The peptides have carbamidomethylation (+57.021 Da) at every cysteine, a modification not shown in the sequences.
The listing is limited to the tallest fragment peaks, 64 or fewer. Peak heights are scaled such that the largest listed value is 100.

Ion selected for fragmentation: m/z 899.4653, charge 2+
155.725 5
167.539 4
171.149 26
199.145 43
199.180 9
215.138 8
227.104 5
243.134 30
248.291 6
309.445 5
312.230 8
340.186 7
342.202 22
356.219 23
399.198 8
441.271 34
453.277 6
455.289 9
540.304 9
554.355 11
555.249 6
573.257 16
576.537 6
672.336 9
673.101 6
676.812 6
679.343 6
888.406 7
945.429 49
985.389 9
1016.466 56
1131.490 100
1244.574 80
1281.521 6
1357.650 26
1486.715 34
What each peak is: {"171.149": "a2", "199.145": "b2", "215.138": "internal IE-CO", "243.134": "internal IE", "312.230": "b3", "342.202": "internal VIE", "356.219": "internal IEL", "399.198": "y3", "441.271": "b4", "455.289": "internal VIEL", "554.355": "b5", "555.249": "y5-H2O", "573.257": "y5", "672.336": "y6", "679.343": "y13 2+", "888.406": "y8", "945.429": "y9", "1016.466": "y10", "1131.490": "y11", "1244.574": "y12", "1357.650": "y13", "1486.715": "y14"}
Leading candidate: VVIELLDAGTDVSSHDK (prob. 99%)
Modifications: none
Theoretical neutral mass: 1796.9156 Da
Precursor error: +0.2 ppm
Intensity explained: 87%
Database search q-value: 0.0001
Order not shown by the fragments: T10-D11, H15-K17

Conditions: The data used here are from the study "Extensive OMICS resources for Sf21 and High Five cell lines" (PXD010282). Species in the dataset: Spodoptera frugiperda and Trichoplusia ni. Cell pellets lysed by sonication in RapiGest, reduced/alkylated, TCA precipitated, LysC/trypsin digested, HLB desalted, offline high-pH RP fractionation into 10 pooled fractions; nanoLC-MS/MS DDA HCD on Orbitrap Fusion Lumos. The proteins were cleaved with trypsin. Fragment peaks have been charge-reduced to 1+ wherever their charge could be determined.